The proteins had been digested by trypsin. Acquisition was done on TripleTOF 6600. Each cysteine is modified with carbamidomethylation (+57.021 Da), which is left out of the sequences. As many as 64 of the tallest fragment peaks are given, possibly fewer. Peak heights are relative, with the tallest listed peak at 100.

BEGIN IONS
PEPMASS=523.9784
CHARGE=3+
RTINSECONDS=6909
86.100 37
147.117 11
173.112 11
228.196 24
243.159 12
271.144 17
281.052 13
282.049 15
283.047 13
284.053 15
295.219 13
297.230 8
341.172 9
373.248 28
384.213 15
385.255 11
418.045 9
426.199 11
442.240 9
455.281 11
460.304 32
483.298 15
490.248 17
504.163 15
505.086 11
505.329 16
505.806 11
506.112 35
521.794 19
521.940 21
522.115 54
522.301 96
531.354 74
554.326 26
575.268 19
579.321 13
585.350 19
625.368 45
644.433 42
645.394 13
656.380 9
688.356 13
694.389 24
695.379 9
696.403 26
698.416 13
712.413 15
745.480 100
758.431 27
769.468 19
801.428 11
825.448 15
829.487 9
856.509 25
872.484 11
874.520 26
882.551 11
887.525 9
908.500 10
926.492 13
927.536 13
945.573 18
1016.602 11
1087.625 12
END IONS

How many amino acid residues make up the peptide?
Residues: 16.

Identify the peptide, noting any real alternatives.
{"AAQLVAAAETIASLIK": 0.99}

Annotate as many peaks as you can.
y4 (460.304), y5 +A (531.354), y6 +I (644.433), y7 +T (745.480), y7²⁺ (373.248), y8 +E (874.520), y9 +A (945.573), y10 +A (1016.602), y11 +A (1087.625), b3 +AAQ (271.144), b5 +LV (483.298), b6 +A (554.326), b7 +A (625.368), b8 +A (696.403), b9 +E (825.448), b10 +T (926.492), y8-H2O (856.509), y9-H2O (927.536), y12-NH3²⁺ (585.350), b10-H2O (908.500)

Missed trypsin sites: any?
None present.

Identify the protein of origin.
Uncharacterized protein (PS683_02013, A0A5E6WUB1), residues 84 to 99 (other genes whose proteins hold it: 12).

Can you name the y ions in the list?
y4, y5, y6, y7, y8, y9, y10 and y11.

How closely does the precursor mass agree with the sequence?
Error in ppm: -0.2 (calculated m/z 523.9785).